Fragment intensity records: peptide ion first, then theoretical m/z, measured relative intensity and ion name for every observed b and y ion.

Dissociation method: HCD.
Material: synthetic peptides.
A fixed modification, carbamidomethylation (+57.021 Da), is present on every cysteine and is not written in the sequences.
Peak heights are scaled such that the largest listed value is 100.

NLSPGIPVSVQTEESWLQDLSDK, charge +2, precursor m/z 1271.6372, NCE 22
228.13	3	b(2)
315.17	2	b(3)
582.32	37	b(6)
778.45	6	b(8)
818.43	2	y(7)
964.55	3	b(10)
980.98	14	y(17)^2
1114.56	100	y(20)^2
1158.07	31	y(21)^2
1450.67	2	y(12)
1578.73	3	y(13)
1764.83	8	y(15)
1960.95	40	y(17)

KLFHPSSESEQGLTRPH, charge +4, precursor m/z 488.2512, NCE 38
137.08	2	y(3)^3
156.08	100	y(1)
242.19	3	b(2)
253.13	40	y(2)
255.64	3	y(4)^2
312.18	6	y(5)^2
312.19	6	b(5)^2
340.70	5	y(6)^2
355.70	2	b(6)^2
399.22	7	b(7)^2
409.23	12	y(3)
463.74	9	b(8)^2
507.26	11	b(9)^2
510.28	84	y(4)
526.31	32	b(4)
571.78	3	b(10)^2
623.36	22	y(5)
623.37	22	b(5)
680.38	68	y(6)
710.40	2	b(6)
712.84	3	y(13)^2
797.43	2	b(7)
808.44	11	y(7)
926.47	5	b(8)
937.48	3	y(8)
1013.51	3	b(9)
1024.52	3	y(9)

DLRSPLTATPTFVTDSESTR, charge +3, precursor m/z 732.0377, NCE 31
175.12	12	y(1)
229.12	10	b(2)
276.17	3	y(2)
285.16	5	b(5)^2
363.20	11	y(3)
385.22	5	b(3)
392.22	10	b(7)^2
427.74	11	b(8)^2
472.25	6	b(4)
478.26	16	b(9)^2
492.24	5	y(4)
577.31	4	b(11)^2
579.27	47	y(5)
620.30	25	y(11)^2
682.39	19	b(6)
694.30	33	y(6)
700.38	4	b(13)^2
783.44	24	b(7)
795.35	100	y(7)
854.47	42	b(8)
894.42	59	y(8)
955.52	68	b(9)
1041.48	37	y(9)
1142.53	18	y(10)
1153.62	10	b(11)
1239.59	48	y(11)
1300.69	4	b(12)

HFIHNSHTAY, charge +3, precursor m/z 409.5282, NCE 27
182.08	100	y(1)
253.12	29	y(2)
268.14	24	b(4)^2
285.13	39	b(2)
325.16	24	b(5)^2
354.17	2	y(3)
368.68	6	b(6)^2
398.22	28	b(3)
437.21	85	b(7)^2
471.73	2	y(8)^2
487.73	58	b(8)^2
491.22	3	y(4)
523.25	31	b(9)^2
535.28	8	b(4)
545.26	7	y(9)^2
578.26	6	y(5)
649.32	10	b(5)
692.30	11	y(6)
736.35	19	b(6)
829.36	1	y(7)
873.41	1	b(7)

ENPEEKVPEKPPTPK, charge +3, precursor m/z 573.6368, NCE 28
147.11	8	y(1)
244.09	23	b(2)
244.17	12	y(2)
270.16	4	y(5)^2
334.21	2	y(6)^2
447.26	20	y(8)^2
496.79	2	y(9)^2
539.32	16	y(5)
560.84	3	y(10)^2
625.36	6	y(11)^2
667.41	4	y(6)
689.88	5	y(12)^2
738.41	100	y(13)^2
796.46	2	y(7)
826.39	4	b(7)
893.51	22	y(8)

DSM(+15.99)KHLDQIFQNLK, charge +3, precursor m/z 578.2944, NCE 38
147.11	52	y(1)
203.07	16	b(2)
260.20	24	y(2)
308.13	7	b(5)^2
325.19	6	y(5)^2
350.10	5	b(3)
364.67	11	b(6)^2
374.24	43	y(3)
422.19	20	b(7)^2
478.20	7	b(4)
486.22	17	b(8)^2
502.30	25	y(4)
542.76	10	b(9)^2
615.26	4	b(5)
616.29	3	b(10)^2
628.34	9	y(10)^2
649.37	100	y(5)
728.34	12	b(6)
762.45	28	y(6)
843.37	9	b(7)
890.51	5	y(7)
971.43	8	b(8)
1005.54	12	y(8)
1084.51	4	b(9)
1118.62	5	y(9)

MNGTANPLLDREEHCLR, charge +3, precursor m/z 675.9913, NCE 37
175.12	49	y(1)
246.09	17	b(2)
404.16	5	b(4)
500.24	54	y(7)^2
557.76	7	y(8)^2
585.29	19	y(4)
614.30	25	y(9)^2
670.84	9	y(10)^2
719.37	100	y(11)^2
776.39	42	y(12)^2
811.91	46	y(13)^2
843.38	7	y(6)
862.43	24	y(14)^2
890.94	79	y(15)^2
947.96	43	y(16)^2

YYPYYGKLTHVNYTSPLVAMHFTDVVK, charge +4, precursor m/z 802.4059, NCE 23
147.11	12	y(1)
246.18	4	y(2)
327.13	48	b(2)
345.25	11	y(3)
423.23	7	y(7)^2
424.19	6	b(3)
488.75	3	y(8)^2
524.27	5	y(9)^2
561.32	3	y(5)
573.80	2	y(10)^2
643.81	4	b(10)^2
678.87	7	y(12)^2
686.69	3	y(18)^3
693.35	6	b(11)^2
708.39	10	y(6)
720.37	4	y(19)^3
722.39	11	y(13)^2
744.38	3	b(19)^3
750.37	4	b(12)^2
772.91	8	y(14)^2
800.76	3	y(21)^3
819.77	18	y(22)^3
831.90	4	b(13)^2
845.45	11	y(7)
854.44	6	y(15)^2
874.12	25	y(23)^3
911.46	17	y(16)^2
925.94	4	b(15)^2
928.48	14	y(24)^3
954.79	6	b(24)^3
960.83	100	y(25)^3
976.49	5	y(8)
1031.01	6	b(17)^2
1047.53	7	y(9)
1048.51	5	b(8)
1080.54	5	b(18)^2
1146.60	3	y(10)
1356.73	3	y(12)